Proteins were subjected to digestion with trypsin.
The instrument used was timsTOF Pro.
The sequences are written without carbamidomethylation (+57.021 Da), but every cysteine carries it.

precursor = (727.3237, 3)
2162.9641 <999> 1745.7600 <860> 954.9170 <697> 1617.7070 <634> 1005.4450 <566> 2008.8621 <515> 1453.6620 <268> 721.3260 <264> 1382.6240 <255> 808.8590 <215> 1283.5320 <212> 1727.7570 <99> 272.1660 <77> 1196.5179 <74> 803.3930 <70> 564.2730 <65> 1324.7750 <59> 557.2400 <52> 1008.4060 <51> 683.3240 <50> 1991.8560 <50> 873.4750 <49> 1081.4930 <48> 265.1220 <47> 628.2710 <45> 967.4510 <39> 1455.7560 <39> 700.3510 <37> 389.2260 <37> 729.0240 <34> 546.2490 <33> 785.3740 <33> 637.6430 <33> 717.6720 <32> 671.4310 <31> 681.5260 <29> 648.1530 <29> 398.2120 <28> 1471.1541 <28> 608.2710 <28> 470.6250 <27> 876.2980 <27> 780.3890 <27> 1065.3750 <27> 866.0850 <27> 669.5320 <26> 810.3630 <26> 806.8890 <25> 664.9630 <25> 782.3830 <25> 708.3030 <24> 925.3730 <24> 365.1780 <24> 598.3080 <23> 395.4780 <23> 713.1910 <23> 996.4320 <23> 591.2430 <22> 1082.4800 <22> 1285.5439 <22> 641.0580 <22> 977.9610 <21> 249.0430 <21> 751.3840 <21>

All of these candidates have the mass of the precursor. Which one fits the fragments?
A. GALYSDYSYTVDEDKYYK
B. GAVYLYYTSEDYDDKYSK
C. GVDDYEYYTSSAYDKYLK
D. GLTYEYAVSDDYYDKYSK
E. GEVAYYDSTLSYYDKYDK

Pick D, GLTYEYAVSDDYYDKYSK. Per candidate, the matched b and y ions number 0 for A, 0 for B, 1 for C, 11 for D and 2 for E.

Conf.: very likely
Assigned peaks:
| m/z | ion |
|---|---|
| 1745.7600 | y14 |
| 954.9170 | y15^2 |
| 1005.4450 | y16^2 |
| 1453.6620 | y12 |
| 721.3260 | precursor-18^3 |
| 1382.6240 | y11 |
| 808.8590 | y13^2 |
| 1283.5320 | y10 |
| 1727.7570 | y14-18 |
| 272.1660 | b3 |
| 1196.5179 | y9 |
| 803.3930 | y6 |
| 564.2730 | b5 |
| 1991.8560 | y16-18 |
| 1081.4930 | y8 |
| 265.1220 | int. TY |
| 546.2490 | b5-18 |
| 785.3740 | y6-18 |
| 996.4320 | y16-18^2 |